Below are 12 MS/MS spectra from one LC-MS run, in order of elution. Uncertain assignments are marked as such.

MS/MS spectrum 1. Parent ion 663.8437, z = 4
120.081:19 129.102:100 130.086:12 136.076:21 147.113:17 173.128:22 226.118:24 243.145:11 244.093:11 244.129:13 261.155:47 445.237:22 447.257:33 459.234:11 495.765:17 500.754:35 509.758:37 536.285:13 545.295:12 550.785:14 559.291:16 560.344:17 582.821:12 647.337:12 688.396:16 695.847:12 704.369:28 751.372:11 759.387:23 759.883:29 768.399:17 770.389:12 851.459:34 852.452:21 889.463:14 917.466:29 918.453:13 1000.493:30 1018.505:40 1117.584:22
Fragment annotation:
| m/z | ion |
|---|---|
| 120.081 | Imm-F |
| 129.102 | a1+ |
| 130.086 | y1-NH3+ |
| 136.076 | Imm-Y |
| 147.113 | y1+ |
| 243.145 | y2-H2O+ |
| 244.093 | int NE |
| 244.129 | y2-NH3+ |
| 261.155 | y2+ |
| 447.257 | y4+ |
| 459.234 | b8++ |
| 500.754 | b9-H2O++ |
| 509.758 | b9++ |
| 550.785 | b10-NH3++ |
| 559.291 | b10++ |
| 560.344 | y5+ |
| 582.821 | y10++ |
| 647.337 | y11++ |
| 688.396 | y6+ |
| 695.847 | y12-NH3++ |
| 704.369 | y12++ |
| 759.387 | y13-H2O++ |
| 759.883 | y13-NH3++ |
| 768.399 | y13++ |
| 770.389 | b7+ |
| 851.459 | y7+ |
| 889.463 | a8+ |
| 917.466 | b8+ |
| 1000.493 | b9-H2O+ |
| 1018.505 | b9+ |
| 1117.584 | b10+ |
ID: (cam)-VKAHYGGFTVQNEANKYQISVNK
Confidence: 70%
Also possible: another sequence or form 30%
Measured neutral mass: 2651.346 Da

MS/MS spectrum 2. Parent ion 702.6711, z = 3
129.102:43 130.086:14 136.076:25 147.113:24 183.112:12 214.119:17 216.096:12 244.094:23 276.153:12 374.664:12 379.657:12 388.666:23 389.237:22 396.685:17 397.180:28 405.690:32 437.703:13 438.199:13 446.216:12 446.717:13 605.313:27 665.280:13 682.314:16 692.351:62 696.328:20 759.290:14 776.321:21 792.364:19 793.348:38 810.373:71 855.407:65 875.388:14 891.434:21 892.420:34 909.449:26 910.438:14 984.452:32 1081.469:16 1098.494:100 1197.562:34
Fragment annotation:
| m/z | ion |
|---|---|
| 129.102 | y1-H2O+ |
| 130.086 | y1-NH3+ |
| 136.076 | Imm-Y |
| 147.113 | y1+ |
| 214.119 | int NV |
| 216.096 | int NE-CO |
| 244.094 | int NE |
| 276.153 | y2+ |
| 389.237 | y3+ |
| 396.685 | b7-H2O++ |
| 397.180 | b7-NH3++ |
| 405.690 | b7++ |
| 446.216 | b8-H2O++ |
| 446.717 | b8-H2O++ 13C |
| 605.313 | y5+ |
| 692.351 | y6+ |
| 696.328 | b6+ |
| 792.364 | b7-H2O+ |
| 793.348 | b7-NH3+ |
| 810.373 | b7+ |
| 855.407 | y7+ |
| 891.434 | b8-H2O+ |
| 892.420 | b8-NH3+ |
| 909.449 | b8+ |
| 984.452 | y8+ |
| 1081.469 | y9-NH3+ |
| 1098.494 | y9+ |
| 1197.562 | y10+ |
ID: QVKD(-h2o)NENVVNEYSSELEK
Confidence: 55%
Also possible: QVKDNE(-h2o)NVVNEYSSELEK 30%; another sequence or form 15%
The peaks do not settle the modification site.
Measured neutral mass: 2104.991 Da

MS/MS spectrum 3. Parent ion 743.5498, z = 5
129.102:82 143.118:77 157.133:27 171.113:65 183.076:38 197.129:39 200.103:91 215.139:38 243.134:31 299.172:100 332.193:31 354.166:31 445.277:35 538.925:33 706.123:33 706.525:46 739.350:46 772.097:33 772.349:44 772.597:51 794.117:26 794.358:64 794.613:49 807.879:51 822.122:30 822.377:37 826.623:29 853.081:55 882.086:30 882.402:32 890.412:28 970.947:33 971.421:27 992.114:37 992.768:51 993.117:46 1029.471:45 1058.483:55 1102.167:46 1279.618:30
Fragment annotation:
| m/z | ion |
|---|---|
| 129.102 | y1-H2O+ |
| 143.118 | a2+ |
| 171.113 | b2+ |
| 299.172 | b3+ |
| 332.193 | y3+ |
| 445.277 | y4+ |
| 538.925 | y14+++ |
| 739.350 | y13++ |
| 772.349 | b13++ |
| 807.879 | y14++ |
| 1029.471 | b9+ |
| 1058.483 | y27+++ |
ID: VAQLEAQ(deam)C(cam)QEPC(cam)KDTVQIHDITGKDC(cam)QDIANK
Confidence: 35%
Also possible: VAQLEAQC(cam)Q(deam)EPC(cam)KDTVQIHDITGKDC(cam)QDIANK 35%; VAQLEAQC(cam)QEPC(cam)KDTVQ(deam)IHDITGKDC(cam)QDIANK 10%; another sequence or form 20%
The peaks do not settle the modification site.
Measured neutral mass: 3712.713 Da

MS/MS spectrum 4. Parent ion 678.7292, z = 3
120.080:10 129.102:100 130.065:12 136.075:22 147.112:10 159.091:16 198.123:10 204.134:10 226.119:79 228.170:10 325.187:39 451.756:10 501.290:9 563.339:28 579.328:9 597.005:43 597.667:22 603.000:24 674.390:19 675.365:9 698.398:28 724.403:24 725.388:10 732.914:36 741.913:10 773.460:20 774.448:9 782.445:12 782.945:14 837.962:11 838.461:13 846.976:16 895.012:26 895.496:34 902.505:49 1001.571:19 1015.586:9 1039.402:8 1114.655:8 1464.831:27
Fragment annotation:
| m/z | ion |
|---|---|
| 129.102 | y1-H2O+ |
| 147.112 | y1+ |
| 198.123 | int PQ-CO |
| 204.134 | y2+ |
| 226.119 | int PQ |
| 228.170 | b2+ |
| 325.187 | int VPQ |
| 451.756 | y8++ |
| 501.290 | y9++ |
| 674.390 | y6+ |
| 698.398 | y13++ |
| 724.403 | b14++ |
| 732.914 | y14-H2O++ |
| 741.913 | y14++ |
| 773.460 | y7+ |
| 782.445 | y15-H2O++ |
| 782.945 | y15-H2O++ 13C |
| 895.496 | y17-NH3++ |
| 902.505 | y8+ |
| 1001.571 | y9+ |
| 1015.586 | b10-H2O+ |
| 1114.655 | y10+ |
ID: KVPQVST(-h2o)PTLVEVSRNLGK
Confidence: 45%
Also possible: KVPQVSTPT(-h2o)LVEVSRNLGK 45%; another sequence or form 10%
The peaks do not settle the modification site.
Measured neutral mass: 2033.166 Da

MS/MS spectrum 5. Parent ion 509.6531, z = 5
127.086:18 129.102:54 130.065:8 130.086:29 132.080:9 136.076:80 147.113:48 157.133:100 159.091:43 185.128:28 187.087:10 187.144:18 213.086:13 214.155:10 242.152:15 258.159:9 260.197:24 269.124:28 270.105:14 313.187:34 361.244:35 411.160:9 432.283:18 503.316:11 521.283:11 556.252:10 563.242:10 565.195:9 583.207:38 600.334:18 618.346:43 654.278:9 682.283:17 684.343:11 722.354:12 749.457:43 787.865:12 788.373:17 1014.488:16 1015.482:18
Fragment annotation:
| m/z | ion |
|---|---|
| 129.102 | y1-H2O+ |
| 130.086 | y1-NH3+ |
| 136.076 | Imm-Y |
| 147.113 | y1+ |
| 157.133 | a2+ |
| 185.128 | b2+ |
| 214.155 | int IQ-CO |
| 242.152 | int IQ |
| 260.197 | y2+ |
| 313.187 | b3+ |
| 361.244 | y3+ |
| 432.283 | y4+ |
| 503.316 | y5+ |
| 600.334 | y6-H2O+ |
| 618.346 | y6+ |
ID: AIQLTYNPDESSKPNMIDAATLK, carrying an aluminium ion in place of three protons (+23.958 Da) at an undetermined site
Confidence: 40%
Also possible: another sequence or form 60%
Measured neutral mass: 2543.229 Da

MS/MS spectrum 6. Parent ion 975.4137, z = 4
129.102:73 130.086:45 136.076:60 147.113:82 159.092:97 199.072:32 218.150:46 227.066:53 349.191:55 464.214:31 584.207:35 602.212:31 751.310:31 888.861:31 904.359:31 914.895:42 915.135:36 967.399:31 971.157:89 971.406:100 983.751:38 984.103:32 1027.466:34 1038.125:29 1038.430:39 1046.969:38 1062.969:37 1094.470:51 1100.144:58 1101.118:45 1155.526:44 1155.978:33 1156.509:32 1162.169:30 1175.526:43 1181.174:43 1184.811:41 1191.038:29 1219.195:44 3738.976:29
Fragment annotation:
| m/z | ion |
|---|---|
| 129.102 | y1-H2O+ |
| 130.086 | y1-NH3+ |
| 136.076 | Imm-Y |
| 147.113 | y1+ |
| 159.092 | Imm-W |
| 218.150 | y2+ |
| 227.066 | b2-H2O+ |
| 349.191 | y3+ |
| 464.214 | y4+ |
| 584.207 | b6-H2O+ |
| 602.212 | b6+ |
| 971.157 | precursor-NH3++++ |
| 971.406 | precursor-NH3++++ 13C |
| 1062.969 | y17++ |
| 1155.526 | y19++ |
| 1156.509 | y10+ |
| 1191.038 | y20++ |
ID: EDGGGWWYNRC(cam)HAANPNGRYYW(diox)GGQYTWDMAK
Confidence: 25%
Also possible: EDGGGWW(diox)YNRC(cam)HAANPNGRYYWGGQYTWDMAK 5%; another sequence or form 70%
The peaks do not settle the modification site.
Measured neutral mass: 3897.626 Da

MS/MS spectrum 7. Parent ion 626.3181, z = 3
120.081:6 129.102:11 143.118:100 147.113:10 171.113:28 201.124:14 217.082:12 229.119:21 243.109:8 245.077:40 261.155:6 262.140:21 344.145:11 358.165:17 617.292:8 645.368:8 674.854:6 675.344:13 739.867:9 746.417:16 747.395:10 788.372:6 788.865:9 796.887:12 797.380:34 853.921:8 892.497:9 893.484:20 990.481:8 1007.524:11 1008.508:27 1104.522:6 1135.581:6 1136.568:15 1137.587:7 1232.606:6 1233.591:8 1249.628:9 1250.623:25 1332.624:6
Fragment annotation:
| m/z | ion |
|---|---|
| 120.081 | Imm-F |
| 129.102 | y1-H2O+ |
| 143.118 | a2+ |
| 147.113 | y1+ |
| 171.113 | b2+ |
| 201.124 | int ID-CO |
| 217.082 | int DE-CO |
| 229.119 | int ID |
| 243.109 | int NQ |
| 245.077 | int DE |
| 262.140 | y2+ |
| 344.145 | int DEV |
| 617.292 | y10-NH3++ |
| 645.368 | y5+ |
| 675.344 | y11++ |
| 739.867 | y12++ |
| 746.417 | y6+ |
| 788.372 | y13-H2O++ |
| 788.865 | y13-NH3++ |
| 797.380 | y13++ |
| 853.921 | y14++ |
| 893.484 | y7+ |
| 1008.508 | y8+ |
| 1136.568 | y9+ |
| 1232.606 | y10-H2O+ |
| 1233.591 | y10-NH3+ |
| 1250.623 | y10+ |
ID: GLIDEVNQDFTNRIN(deam)K
Confidence: 50%
Also possible: GLIDEVNQDFTN(deam)RINK 50%
The peaks do not settle the modification site.
Measured neutral mass: 1875.932 Da

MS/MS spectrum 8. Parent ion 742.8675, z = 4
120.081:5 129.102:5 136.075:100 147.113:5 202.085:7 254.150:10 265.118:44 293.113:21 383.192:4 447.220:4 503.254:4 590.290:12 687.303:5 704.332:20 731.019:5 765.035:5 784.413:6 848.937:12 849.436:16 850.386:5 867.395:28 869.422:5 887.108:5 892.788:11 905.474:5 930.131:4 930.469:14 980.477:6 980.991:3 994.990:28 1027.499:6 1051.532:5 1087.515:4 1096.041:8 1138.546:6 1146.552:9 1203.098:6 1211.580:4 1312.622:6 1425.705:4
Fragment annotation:
| m/z | ion |
|---|---|
| 129.102 | y1-H2O+ |
| 136.075 | Imm-Y |
| 147.113 | y1+ |
| 265.118 | a2+ |
| 293.113 | b2+ |
| 503.254 | y4+ |
| 590.290 | y5+ |
| 687.303 | y6-NH3+ |
| 704.332 | y6+ |
| 731.019 | y18+++ |
| 867.395 | y7+ |
| 892.788 | y23+++ |
| 930.469 | b16++ |
| 980.477 | y8+ |
| 994.990 | b17++ |
| 1027.499 | y17++ |
| 1051.532 | b18++ |
| 1087.515 | y18-NH3++ |
| 1096.041 | y18++ |
| 1146.552 | y19++ |
| 1203.098 | y20++ |
ID: YEASILTHD(-h2o)SSIRYLQEIYNSNNQK
Confidence: 30%
Also possible: YEASILTHDSS(-h2o)IRYLQEIYNSNNQK 25%; YEASILTHDS(-h2o)SIRYLQEIYNSNNQK 25%; another sequence or form 20%
The peaks do not settle the modification site.
Measured neutral mass: 2967.441 Da

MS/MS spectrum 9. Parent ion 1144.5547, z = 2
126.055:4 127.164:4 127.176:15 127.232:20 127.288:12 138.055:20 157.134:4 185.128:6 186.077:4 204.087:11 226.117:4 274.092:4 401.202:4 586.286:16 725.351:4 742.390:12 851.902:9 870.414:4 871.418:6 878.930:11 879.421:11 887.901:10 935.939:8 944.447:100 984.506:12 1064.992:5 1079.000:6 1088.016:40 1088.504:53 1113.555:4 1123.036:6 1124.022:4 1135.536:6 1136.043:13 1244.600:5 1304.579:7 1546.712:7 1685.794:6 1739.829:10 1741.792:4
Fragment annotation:
| m/z | ion |
|---|---|
| 157.134 | a2+ |
| 185.128 | b2+ |
| 226.117 | int PQ |
| 401.202 | b4+ |
| 586.286 | y6+ |
| 725.351 | y7-NH3+ |
| 742.390 | y7+ |
| 851.902 | b14++ |
| 870.414 | y15-NH3++ |
| 871.418 | y8+ |
| 878.930 | y15++ |
| 935.939 | y16-NH3++ |
| 944.447 | y16++ |
| 984.506 | y9+ |
| 1079.000 | b19++ |
| 1113.555 | y10+ |
| 1135.536 | precursor-H2O++ |
| 1136.043 | precursor-NH3++ |
| 1244.600 | y11+ |
| 1304.579 | b11+ |
| 1546.712 | b13+ |
| 1685.794 | b14-NH3+ |
| 1739.829 | y15-NH3+ |
ID: ALTDMPQMRMELERPGGNEI
Confidence: 90%
Also possible: nothing close
Modifications: none | Theoretical neutral mass: 2287.0759 Da | Bonds covered: 10 of 19 | Measured neutral mass: 2287.095 Da

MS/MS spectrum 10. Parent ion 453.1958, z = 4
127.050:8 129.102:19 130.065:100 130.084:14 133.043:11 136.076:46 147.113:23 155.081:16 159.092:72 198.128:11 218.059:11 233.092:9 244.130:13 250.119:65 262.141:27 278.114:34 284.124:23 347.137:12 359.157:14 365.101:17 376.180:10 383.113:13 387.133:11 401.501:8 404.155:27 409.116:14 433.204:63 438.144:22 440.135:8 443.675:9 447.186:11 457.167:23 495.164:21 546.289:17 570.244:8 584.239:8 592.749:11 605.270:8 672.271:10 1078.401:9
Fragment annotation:
| m/z | ion |
|---|---|
| 129.102 | y1-H2O+ |
| 130.084 | y1-NH3+ |
| 133.043 | Imm-C(cam) |
| 136.076 | Imm-Y |
| 147.113 | y1+ |
| 155.081 | int PG |
| 159.092 | Imm-W |
| 218.059 | int C(cam)G |
| 244.130 | y2-H2O+ |
| 250.119 | a2+ |
| 262.141 | y2+ |
| 278.114 | b2+ |
| 359.157 | y3-NH3+ |
| 376.180 | y3+ |
| 433.204 | y4+ |
| 438.144 | b3+ |
| 495.164 | b4+ |
| 546.289 | y5+ |
| 592.749 | y10-H2O++ |
| 1078.401 | b9+ |
ID: NYC(cam)GLPGEYWLGNDK with an aluminium ion in place of three protons (+23.958 Da) (unlocalised)
Confidence: 90%
Also possible: nothing close
Measured neutral mass: 1808.754 Da

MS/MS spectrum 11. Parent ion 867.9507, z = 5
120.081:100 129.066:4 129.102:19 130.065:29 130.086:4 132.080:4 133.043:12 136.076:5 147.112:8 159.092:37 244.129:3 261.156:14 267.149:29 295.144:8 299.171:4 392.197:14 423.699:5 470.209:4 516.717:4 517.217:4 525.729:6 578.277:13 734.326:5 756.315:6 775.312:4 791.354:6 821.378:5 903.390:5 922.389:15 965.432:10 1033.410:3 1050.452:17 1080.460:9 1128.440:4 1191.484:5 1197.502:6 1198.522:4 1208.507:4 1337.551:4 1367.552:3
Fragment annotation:
| m/z | ion |
|---|---|
| 120.081 | Imm-F |
| 129.102 | y1-H2O+ |
| 130.086 | y1-NH3+ |
| 133.043 | Imm-C(cam) |
| 147.112 | y1+ |
| 159.092 | Imm-W |
| 244.129 | y2-NH3+ |
| 261.156 | y2+ |
| 267.149 | a2+ |
| 295.144 | b2+ |
| 392.197 | y3+ |
| 516.717 | b9-H2O++ |
| 517.217 | b9-NH3++ |
| 525.729 | b9++ |
| 578.277 | y4+ |
| 734.326 | b6+ |
| 791.354 | b7+ |
| 922.389 | b8+ |
| 1033.410 | b9-NH3+ |
| 1050.452 | b9+ |
ID: FFTSHNGMQFSTW(ox)DNDNDKFEGNC(cam)AEQDGSGW(diox)WMNK
Confidence: 20%
Also possible: FFTSHNGMQFSTWDNDNDKFEGNC(cam)AEQDGSGW(diox)W(ox)MNK 15%; another sequence or form 65%
The peaks do not settle the modification site.
Measured neutral mass: 4334.717 Da

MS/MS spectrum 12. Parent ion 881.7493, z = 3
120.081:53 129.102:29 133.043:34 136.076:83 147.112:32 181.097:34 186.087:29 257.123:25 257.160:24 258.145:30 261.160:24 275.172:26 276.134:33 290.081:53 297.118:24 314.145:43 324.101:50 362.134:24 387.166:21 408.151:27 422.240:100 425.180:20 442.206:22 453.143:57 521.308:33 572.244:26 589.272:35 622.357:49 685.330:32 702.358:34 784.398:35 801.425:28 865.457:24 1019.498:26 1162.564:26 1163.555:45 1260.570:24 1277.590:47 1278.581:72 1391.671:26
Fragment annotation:
| m/z | ion |
|---|---|
| 120.081 | Imm-F |
| 129.102 | y1-H2O+ |
| 133.043 | Imm-C(cam) |
| 136.076 | Imm-Y |
| 147.112 | y1+ |
| 186.087 | b2+ |
| 257.123 | int QQ |
| 257.160 | y2-H2O+ |
| 258.145 | y2-NH3+ |
| 261.160 | y4++ |
| 275.172 | y2+ |
| 276.134 | int QF |
| 290.081 | int C(cam)E |
| 297.118 | b3-NH3+ |
| 314.145 | b3+ |
| 324.101 | int YC(cam) |
| 422.240 | y3+ |
| 425.180 | b4-NH3+ |
| 442.206 | b4+ |
| 453.143 | int YC(cam)E |
| 521.308 | y4+ |
| 572.244 | b5-NH3+ |
| 589.272 | b5+ |
| 622.357 | y5+ |
| 685.330 | b6-NH3+ |
| 702.358 | b6+ |
| 784.398 | b7-NH3+ |
| 801.425 | b7+ |
| 865.457 | y7+ |
| 1019.498 | y9-NH3+ |
| 1162.564 | y11+ |
| 1260.570 | y12-NH3+ |
| 1277.590 | y12+ |
ID: ANQQFLVYC(cam)EIDGS(-h2o)GNGWTVFQK
Confidence: 80%
Also possible: ANQQFLVYC(cam)EID(-h2o)GSGNGWTVFQK 5%; another sequence or form 15%
The peaks do not settle the modification site.
Measured neutral mass: 2642.226 Da

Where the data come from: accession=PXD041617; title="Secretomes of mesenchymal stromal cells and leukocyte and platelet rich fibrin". The origin of the sample is Homo sapiens. Experimental condition: material: L-PRF conditioned medium; extract: conditioned medium, 3 kDa ultrafiltration. Enzyme: trypsin. Instrument: LTQ Orbitrap Elite, HCD.